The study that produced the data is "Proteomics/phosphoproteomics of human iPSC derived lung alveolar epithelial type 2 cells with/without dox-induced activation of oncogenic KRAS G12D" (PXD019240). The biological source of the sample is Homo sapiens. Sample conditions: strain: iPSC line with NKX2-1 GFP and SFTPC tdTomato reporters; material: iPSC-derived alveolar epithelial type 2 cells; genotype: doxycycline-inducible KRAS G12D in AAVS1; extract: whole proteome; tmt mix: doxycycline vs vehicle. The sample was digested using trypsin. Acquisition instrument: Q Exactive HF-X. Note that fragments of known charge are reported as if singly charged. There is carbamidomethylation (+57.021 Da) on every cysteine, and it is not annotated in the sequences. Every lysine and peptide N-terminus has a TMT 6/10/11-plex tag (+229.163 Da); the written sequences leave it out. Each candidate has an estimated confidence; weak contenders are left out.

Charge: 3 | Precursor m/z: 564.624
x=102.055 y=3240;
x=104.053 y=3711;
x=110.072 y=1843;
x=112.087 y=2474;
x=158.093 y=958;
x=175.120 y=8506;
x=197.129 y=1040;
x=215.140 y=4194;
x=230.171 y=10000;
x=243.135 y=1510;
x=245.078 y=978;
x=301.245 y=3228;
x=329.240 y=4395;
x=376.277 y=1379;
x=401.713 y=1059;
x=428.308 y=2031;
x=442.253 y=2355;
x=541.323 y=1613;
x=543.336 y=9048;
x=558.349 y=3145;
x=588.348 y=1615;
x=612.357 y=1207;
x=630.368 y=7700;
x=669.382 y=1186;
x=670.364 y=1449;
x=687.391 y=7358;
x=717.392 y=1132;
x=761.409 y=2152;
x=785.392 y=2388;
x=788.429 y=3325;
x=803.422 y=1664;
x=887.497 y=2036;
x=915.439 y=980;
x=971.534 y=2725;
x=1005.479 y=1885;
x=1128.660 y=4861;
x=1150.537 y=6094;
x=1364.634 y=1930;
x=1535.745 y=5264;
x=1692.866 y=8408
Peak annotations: 175.12 -> y1 +R, 558.35 -> y4 +VQR, 687.39 -> y5 +E, 401.71 -> y6^2 +D, 329.24 -> b1 +V, 428.31 -> b2 +V, 543.34 -> b3 +D, 630.37 -> b4 +S, 761.41 -> b5 +M, 1005.48 -> b7 +ED, 158.09 -> y1-NH3, 442.25 -> y3-NH3, 541.32 -> y4-NH3, 669.38 -> y5-H2O, 670.36 -> y5-NH3, 785.39 -> y6-NH3, 612.36 -> b4-H2O, 301.25 -> a1, 245.08 -> internal ED, 102.06 -> imm(E), 104.05 -> imm(M), 112.09 -> imm(R-NH3), 230.17 -> tag ion
Peptide candidates:
1. VVDSMEDEVQRR (confidence 0.99)
PTMs: only the fixed ones
Calculated monoisotopic mass: 1690.8511 Da
Bond coverage: 9 of 11
From protein: Phenylalanine--tRNA ligase alpha subunit (FARSA, Q9Y285)
Protein's organism: Homo sapiens
Observed mass: 1690.850 Da
Order not fixed by the main ion series: V9-R11